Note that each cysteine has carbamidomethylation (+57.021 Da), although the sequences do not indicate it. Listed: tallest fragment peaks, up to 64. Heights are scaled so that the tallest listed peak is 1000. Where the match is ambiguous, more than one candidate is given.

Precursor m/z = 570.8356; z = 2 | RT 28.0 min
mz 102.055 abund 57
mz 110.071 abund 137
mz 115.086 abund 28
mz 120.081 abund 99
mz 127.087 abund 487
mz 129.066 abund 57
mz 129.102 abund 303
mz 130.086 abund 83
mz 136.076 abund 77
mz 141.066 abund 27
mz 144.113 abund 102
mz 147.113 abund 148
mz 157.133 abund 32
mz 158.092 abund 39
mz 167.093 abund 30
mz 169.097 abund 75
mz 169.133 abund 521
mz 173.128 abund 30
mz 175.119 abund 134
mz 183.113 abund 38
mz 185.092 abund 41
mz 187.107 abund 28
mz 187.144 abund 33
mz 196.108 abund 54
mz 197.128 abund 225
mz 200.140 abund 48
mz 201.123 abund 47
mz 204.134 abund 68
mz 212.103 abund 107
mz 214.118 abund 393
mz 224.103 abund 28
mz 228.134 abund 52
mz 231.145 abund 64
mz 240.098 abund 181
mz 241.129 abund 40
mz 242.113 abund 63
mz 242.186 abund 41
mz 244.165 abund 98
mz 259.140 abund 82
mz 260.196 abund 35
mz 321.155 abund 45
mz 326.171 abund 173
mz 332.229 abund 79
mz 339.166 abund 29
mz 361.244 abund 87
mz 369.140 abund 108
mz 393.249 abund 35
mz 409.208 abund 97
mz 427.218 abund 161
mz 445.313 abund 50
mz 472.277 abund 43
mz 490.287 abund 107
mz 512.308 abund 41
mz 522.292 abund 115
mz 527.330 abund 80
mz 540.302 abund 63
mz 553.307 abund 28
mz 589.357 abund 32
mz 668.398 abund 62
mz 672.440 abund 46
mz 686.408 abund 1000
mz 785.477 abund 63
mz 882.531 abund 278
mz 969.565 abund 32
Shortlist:
  (carb)-KSPVPVETLK (prob. 99%)
Mods: carbamylation on the N-terminus
Precursor mass error: +1.4 ppm
Cleavages seen: 9 of 9
Protein match: Leucine-rich repeat flightless-interacting protein 1 (LRRFIP1, Q32MZ4)
Location: 580-589
Taxon: Homo sapiens
Residues whose order the peaks leave open: none
Peak labels: 686.41 -> y6; 129.10 -> y1-H2O; 882.53 -> y8; 326.17 -> internal PVE; 427.22 -> internal PVET; 147.11 -> y1; 522.29 -> internal PVPVE; 490.29 -> y4; 144.11 -> a1; 361.24 -> y3; 130.09 -> y1-NH3; 259.14 -> b2; 231.15 -> a2; 785.48 -> y7; 242.11 -> b2-NH3; 540.30 -> internal PVETL; 668.40 -> y6-H2O; 102.06 -> imm E; 472.28 -> y4-H2O; 242.19 -> y2-H2O; 241.13 -> b2-H2O; 260.20 -> y2; 393.25 -> internal PVPV; 969.57 -> y9; 589.36 -> y5; 339.17 -> b3-NH3

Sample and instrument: The analysed material came from Homo sapiens. Sample details: clinical group: histologically normal; time: adult; material: CD4+ T cells; extract: SDS-PAGE gel protein fractionation; method: gel fractionation, LTQ Orbitrap Velos; fraction: 38. Digestion of the proteins employed trypsin. Fragmentation method: HCD.